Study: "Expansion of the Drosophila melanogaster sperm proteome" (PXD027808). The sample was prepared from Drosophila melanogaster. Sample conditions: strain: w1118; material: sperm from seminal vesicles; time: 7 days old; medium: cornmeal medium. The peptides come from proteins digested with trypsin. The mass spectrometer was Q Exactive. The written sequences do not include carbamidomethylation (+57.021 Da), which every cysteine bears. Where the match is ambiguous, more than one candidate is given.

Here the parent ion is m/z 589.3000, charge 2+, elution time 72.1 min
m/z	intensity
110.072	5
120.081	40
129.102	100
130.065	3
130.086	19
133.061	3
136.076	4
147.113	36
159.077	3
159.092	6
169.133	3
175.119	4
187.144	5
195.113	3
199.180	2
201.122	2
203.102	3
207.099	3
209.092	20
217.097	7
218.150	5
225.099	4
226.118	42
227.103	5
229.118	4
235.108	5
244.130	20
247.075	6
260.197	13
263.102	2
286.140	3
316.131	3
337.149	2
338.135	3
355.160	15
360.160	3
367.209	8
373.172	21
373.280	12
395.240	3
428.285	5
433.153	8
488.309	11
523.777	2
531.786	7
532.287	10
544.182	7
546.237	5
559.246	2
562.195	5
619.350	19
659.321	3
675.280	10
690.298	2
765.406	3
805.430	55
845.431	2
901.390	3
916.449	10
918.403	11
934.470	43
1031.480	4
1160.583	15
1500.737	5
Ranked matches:
* DKEWMDLLK (prob. 0.99)
Formula: C53H84N12O16S
Precursor mass error: +0.5 ppm
Matched intensity: 70%
Protein: Glutamate dehydrogenase (bb8, Q9VCN3)
Residues: 265-273
Neutral mass: 1176.585 Da
Residues the ladder does not order: none
Annotated peaks: [(147.113, "y1+"), (260.197, "y2+"), (373.280, "y3+"), (488.309, "y4+"), (619.350, "y5+"), (805.430, "y6+"), (934.470, "y7+"), (531.786, "y8++"), (244.130, "b2+"), (373.172, "b3+"), (559.246, "b4+"), (690.298, "b5+"), (918.403, "b7+"), (1031.480, "b8+"), (129.102, "y1-H2O+"), (130.086, "y1-NH3+"), (916.449, "y7-H2O+"), (226.118, "b2-H2O+"), (227.103, "b2-NH3+"), (355.160, "b3-H2O+"), (201.122, "internal-DL-CO"), (229.118, "internal-DL"), (247.075, "internal-MD"), (316.131, "internal-EW"), (360.160, "internal-MDL"), (433.153, "internal-WMD"), (546.237, "internal-WMDL"), (562.195, "internal-EWMD"), (159.092, "W immonium")]